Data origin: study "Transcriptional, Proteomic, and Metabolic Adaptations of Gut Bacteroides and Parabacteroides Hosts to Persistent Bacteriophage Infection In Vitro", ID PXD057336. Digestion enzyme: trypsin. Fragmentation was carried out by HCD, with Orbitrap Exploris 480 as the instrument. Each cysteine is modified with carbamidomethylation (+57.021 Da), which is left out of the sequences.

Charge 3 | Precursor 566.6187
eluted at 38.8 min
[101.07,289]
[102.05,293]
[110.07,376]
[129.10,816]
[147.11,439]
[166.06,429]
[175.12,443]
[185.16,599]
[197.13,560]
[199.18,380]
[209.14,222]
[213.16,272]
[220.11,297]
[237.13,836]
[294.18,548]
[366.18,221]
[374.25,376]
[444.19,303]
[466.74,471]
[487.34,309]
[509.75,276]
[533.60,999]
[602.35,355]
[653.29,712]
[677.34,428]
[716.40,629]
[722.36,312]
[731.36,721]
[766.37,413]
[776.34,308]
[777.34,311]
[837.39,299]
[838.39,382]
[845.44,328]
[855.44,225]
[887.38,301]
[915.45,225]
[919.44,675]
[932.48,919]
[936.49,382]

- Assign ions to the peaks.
  175.12 [y1]; 374.25 [y3]; 487.34 [y4]; 716.40 [y6]; 845.44 [y7]; 932.48 [y8]; 466.74 [y8^2]; 731.36 [y13^2]; 533.60 [y14^3]; 237.13 [b2]; 366.18 [b3]; 653.29 [b6]; 766.37 [b7]; 915.45 [y8-NH3]; 722.36 [y13-H2O^2]; 209.14 [a2]; 102.05 [Imm-E]; 110.07 [Imm-H]

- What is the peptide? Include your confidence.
  VHEETGISENDIAKR
ID confidence: 99%